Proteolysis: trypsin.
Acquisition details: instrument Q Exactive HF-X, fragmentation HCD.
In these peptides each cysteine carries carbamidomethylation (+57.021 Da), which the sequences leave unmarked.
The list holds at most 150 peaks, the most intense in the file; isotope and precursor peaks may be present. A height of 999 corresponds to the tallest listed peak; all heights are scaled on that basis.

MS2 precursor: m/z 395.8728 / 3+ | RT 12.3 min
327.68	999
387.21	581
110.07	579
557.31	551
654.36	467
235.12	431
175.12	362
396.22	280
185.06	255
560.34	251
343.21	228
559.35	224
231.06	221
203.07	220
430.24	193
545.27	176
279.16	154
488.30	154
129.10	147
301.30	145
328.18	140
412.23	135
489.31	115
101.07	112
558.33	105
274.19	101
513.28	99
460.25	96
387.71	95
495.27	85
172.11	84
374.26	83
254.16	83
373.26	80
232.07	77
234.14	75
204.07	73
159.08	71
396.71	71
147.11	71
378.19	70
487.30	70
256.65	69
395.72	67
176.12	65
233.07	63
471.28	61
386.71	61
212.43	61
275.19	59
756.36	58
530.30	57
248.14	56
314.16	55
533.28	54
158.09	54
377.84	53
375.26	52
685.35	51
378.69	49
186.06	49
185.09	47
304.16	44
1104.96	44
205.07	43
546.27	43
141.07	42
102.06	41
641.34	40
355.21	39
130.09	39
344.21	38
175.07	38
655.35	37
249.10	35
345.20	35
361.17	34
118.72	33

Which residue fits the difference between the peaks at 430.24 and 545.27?
A gap of 115.03 fits aspartate (D), residue mass 115.03.

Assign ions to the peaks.
175.12 (y1 +R), 343.21 (y3 +PA), 172.11 (y3(2+)), 430.24 (y4 +S), 545.27 (y5 +D), 254.16 (b2 +RP), 355.21 (b3 +T), 412.23 (b4 +G), 513.28 (b5 +T), 641.34 (b6 +Q), 756.36 (b7 +D), 378.69 (b7(2+)), 158.09 (y1-17), 495.27 (b5-18), 248.14 (b5-18(2+)), 101.07 (immonium Q), 176.12 (y1 13C), 344.21 (y3 13C), 546.27 (y5 13C)

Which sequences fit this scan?
RPTGTQDSPAR
Chance of being right: 0.99